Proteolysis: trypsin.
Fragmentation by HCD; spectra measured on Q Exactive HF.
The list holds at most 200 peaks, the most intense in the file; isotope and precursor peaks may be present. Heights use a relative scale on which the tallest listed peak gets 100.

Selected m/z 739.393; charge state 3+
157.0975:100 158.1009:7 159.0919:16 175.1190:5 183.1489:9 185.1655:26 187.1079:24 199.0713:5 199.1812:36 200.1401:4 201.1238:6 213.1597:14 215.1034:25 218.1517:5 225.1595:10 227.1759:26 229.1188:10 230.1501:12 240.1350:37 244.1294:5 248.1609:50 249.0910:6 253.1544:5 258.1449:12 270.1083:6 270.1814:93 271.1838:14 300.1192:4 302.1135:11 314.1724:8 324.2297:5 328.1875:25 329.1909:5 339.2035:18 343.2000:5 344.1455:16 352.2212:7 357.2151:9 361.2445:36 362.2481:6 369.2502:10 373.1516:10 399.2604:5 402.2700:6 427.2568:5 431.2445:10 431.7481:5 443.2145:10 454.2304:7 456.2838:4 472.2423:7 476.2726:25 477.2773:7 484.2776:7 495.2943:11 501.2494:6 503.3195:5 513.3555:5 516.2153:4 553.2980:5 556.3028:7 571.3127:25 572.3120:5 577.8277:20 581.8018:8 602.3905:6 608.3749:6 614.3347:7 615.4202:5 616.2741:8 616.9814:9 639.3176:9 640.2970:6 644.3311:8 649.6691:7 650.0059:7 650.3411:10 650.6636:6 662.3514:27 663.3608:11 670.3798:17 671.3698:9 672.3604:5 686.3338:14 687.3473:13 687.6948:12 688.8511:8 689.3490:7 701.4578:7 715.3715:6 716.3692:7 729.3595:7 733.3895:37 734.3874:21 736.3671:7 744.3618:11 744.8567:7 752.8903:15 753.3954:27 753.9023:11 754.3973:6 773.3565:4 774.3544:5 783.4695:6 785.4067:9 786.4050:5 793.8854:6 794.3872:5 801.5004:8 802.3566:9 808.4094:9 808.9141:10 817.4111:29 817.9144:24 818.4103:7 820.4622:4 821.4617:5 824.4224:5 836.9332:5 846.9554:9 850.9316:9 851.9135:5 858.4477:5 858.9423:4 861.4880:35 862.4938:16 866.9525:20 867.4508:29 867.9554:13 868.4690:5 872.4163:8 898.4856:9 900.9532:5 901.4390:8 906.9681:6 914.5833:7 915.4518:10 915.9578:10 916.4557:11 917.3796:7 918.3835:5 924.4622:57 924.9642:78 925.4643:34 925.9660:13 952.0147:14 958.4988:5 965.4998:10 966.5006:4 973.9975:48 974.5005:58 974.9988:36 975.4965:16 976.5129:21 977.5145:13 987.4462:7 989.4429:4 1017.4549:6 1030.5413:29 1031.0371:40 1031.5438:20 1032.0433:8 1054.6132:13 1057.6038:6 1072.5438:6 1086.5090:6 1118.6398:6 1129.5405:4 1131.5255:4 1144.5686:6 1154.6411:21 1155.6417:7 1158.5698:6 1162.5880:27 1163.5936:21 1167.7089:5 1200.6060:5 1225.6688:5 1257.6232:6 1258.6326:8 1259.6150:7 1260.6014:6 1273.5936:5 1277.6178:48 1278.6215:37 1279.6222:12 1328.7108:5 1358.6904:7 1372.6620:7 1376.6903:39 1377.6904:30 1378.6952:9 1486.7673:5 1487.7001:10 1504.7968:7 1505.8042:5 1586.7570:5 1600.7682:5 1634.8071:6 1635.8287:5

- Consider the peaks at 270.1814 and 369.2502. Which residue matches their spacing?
  Here the gap is 99.0688, a match for valine (V) with its residue mass of 99.0684.

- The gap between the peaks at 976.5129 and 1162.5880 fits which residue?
  Observed difference: 186.0751. Matching residue: tryptophan (W). Residue mass: 186.0793.

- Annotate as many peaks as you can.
  157.0975 = b1+; 158.1009 = b1+ isotope; 159.0919 = imm(W); 185.1655 = LV-CO internal; 187.1079 = VD-CO internal; 200.1401 = KA internal; 201.1238 = VE-CO internal; 213.1597 = LV internal; 215.1034 = VD internal; 229.1188 = VE internal; 230.1501 = y2-H2O+; 240.1350 = EK-H2O internal; 244.1294 = DK internal; 248.1609 = y2+; 258.1449 = EK internal; 270.1814 = b2+; 271.1838 = b2+ isotope; 302.1135 = DW internal; 314.1724 = VDV internal; 328.1875 = LVD internal; 329.1909 = LVD internal isotope; 339.2035 = VEK-H2O internal; 343.2000 = KVD internal; 344.1455 = DVE internal; 357.2151 = VEK internal; 361.2445 = y3+; 362.2481 = y3+ isotope; 369.2502 = b3+; 373.1516 = AWD internal; 427.2568 = LVDV internal; 431.2445 = y7++; 431.7481 = y7++ isotope; 443.2145 = VDVE internal; 456.2838 = a4+; 472.2423 = DVEK internal; 476.2726 = y4+; 477.2773 = y4+ isotope; 484.2776 = b4+; 501.2494 = WDKA internal; 581.8018 = y9++; 639.3176 = y10++; 649.6691 = y16+++; 650.0059 = y16+++ isotope; 650.3411 = y16+++ 2nd isotope; 662.3514 = y5+; 663.3608 = y5+ isotope; 688.8511 = y11++; 689.3490 = y11++ isotope; 715.3715 = y6-H2O+; 716.3692 = y6-NH3+; 733.3895 = y6+; 734.3874 = y6+ isotope; 752.8903 = y12++; 753.3954 = y12++ isotope; 753.9023 = y12++ 2nd isotope; 754.3973 = y12++ 3rd isotope; 808.4094 = y13-H2O++; 808.9141 = y13-NH3++; 817.4111 = y13++; 817.9144 = y13++ isotope; 818.4103 = y13++ 2nd isotope; 858.4477 = y14-NH3++; 858.9423 = y14-NH3++ isotope; 861.4880 = y7+; 862.4938 = y7+ isotope; 866.9525 = y14++; 867.4508 = y14++ isotope; 867.9554 = y14++ 2nd isotope; 915.4518 = y15-H2O++; 915.9578 = y15-H2O++ isotope; 916.4557 = y15-H2O++ 2nd isotope; 924.4622 = y15++; 924.9642 = y15++ isotope; 925.4643 = y15++ 2nd isotope; 925.9660 = y15++ 3rd isotope; 958.4988 = y8-H2O+; 973.9975 = y16++; 974.5005 = y16++ isotope; 974.9988 = y16++ 2nd isotope; 975.4965 = y16++ 3rd isotope; 976.5129 = y8+; 977.5145 = y8+ isotope; 1030.5413 = y17++; 1031.0371 = y17++ isotope; 1031.5438 = y17++ 2nd isotope; 1032.0433 = y17++ 3rd isotope; 1144.5686 = y9-H2O+; 1162.5880 = y9+; 1163.5936 = y9+ isotope; 1259.6150 = y10-H2O+; 1260.6014 = y10-NH3+; 1277.6178 = y10+; 1278.6215 = y10+ isotope; 1279.6222 = y10+ 2nd isotope; 1358.6904 = y11-H2O+; 1376.6903 = y11+; 1377.6904 = y11+ isotope; 1378.6952 = y11+ 2nd isotope; 1486.7673 = y12-H2O+; 1504.7968 = y12+; 1505.8042 = y12+ isotope

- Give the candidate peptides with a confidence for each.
  1. [Carbamyl]-ILVDVEKVDWDKAWDITK: fairly high, 85%